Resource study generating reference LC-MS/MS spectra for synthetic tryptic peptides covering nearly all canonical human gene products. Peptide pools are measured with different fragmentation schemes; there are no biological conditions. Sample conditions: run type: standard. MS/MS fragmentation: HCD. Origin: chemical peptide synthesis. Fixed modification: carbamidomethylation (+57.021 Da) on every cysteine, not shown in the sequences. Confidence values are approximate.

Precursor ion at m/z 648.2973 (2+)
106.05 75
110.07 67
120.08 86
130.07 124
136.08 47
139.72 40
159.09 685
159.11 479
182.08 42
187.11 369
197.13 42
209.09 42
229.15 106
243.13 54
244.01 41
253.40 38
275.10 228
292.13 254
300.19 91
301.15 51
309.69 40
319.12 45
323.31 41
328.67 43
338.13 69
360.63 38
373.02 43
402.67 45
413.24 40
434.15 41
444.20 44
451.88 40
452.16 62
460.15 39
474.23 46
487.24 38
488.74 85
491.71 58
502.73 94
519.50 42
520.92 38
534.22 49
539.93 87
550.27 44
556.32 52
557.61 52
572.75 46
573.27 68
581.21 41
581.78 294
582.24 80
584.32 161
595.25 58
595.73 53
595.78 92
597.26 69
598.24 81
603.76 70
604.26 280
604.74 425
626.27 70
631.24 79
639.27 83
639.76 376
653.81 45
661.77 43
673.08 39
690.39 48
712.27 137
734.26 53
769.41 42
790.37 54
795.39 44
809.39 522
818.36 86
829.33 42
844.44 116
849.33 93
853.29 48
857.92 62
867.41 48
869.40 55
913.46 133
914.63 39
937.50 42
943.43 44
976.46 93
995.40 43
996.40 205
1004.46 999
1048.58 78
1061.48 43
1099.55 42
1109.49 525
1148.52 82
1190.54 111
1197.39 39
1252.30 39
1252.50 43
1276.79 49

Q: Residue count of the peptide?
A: Residues: 10.

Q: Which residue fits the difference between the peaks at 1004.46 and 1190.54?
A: The gap is 186.08, which matches tryptophan (W), residue mass 186.08.

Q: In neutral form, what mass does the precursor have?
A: 1294.580 Da, calculated as (m/z − 1.00728) × 2.

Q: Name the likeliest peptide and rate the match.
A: SVLFHPYCWS
Est. probability: 99%

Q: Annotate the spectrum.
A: {"106.05": "y1", "110.07": "Imm-H", "120.08": "Imm-F", "136.08": "Imm-Y", "159.09": "Imm-W", "159.11": "a2", "187.11": "b2", "292.13": "y2", "300.19": "b3", "434.15": "y3-18", "452.16": "y3", "502.73": "b8^2+", "556.32": "a5", "584.32": "b5", "595.78": "b9^2+", "712.27": "y5", "844.44": "b7", "849.33": "y6", "976.46": "a8", "996.40": "y7", "1004.46": "b8", "1109.49": "y8", "1190.54": "b9"}

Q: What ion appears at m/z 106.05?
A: At m/z 106.05: y1, corresponding to the last residue (S), charge 1+.

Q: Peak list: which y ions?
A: y1, y2, y3, y5, y6, y7 and y8.

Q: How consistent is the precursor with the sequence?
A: Error -0.3 ppm vs. calculated m/z 648.2975.